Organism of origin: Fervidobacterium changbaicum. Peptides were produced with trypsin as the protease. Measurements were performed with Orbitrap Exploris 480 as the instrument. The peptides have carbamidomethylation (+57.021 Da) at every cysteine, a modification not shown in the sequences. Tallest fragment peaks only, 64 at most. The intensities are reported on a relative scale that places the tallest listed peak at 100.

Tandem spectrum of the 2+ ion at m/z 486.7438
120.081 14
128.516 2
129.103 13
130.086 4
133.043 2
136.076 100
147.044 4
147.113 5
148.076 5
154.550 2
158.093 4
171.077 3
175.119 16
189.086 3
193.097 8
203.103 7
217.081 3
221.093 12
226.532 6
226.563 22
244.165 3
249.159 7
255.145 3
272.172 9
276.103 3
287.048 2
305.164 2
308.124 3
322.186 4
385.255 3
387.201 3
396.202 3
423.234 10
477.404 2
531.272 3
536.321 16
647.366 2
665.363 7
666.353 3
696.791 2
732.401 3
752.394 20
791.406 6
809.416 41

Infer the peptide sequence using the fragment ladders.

Precursor: m/z 486.7438; charge: 2+; neutral mass: 971.473 Da.

y series | from C-terminus | start H2O + H+ (19.018):
y1 175.119: +156.101 = R
y2 322.186: +147.067 = F
y3 423.234: +101.048 = T
y4 536.321: +113.087 = L/I
y5 665.363: +129.042 = E
y6 752.394: +87.031 = S
y7 809.416: +57.022 = G
From the final y ion to the full peptide (MH+): 163.06 = Y

b series | from N-terminus | start H+ (1.007):
b2 221.093: +220.086 = possibly G + Y
b3 308.124: +87.031 = S

matched_peptide = YGSELTFR; calculated_mass = 971.471 Da. The ladders do not distinguish L from I.

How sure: near certain, 99%
Assignments: y1 (175.119), y2 (322.186), y3 (423.234), y4 (536.321), y5 (665.363), y6 (752.394), y7 (809.416), b2 (221.093), b3 (308.124), y1-NH3 (158.093), y2-NH3 (305.164), y7-H2O (791.406), y7-H2O++ (396.202), a2 (193.097), int SE-CO (189.086), int SE (217.081), immonium F (120.081), immonium Y (136.076)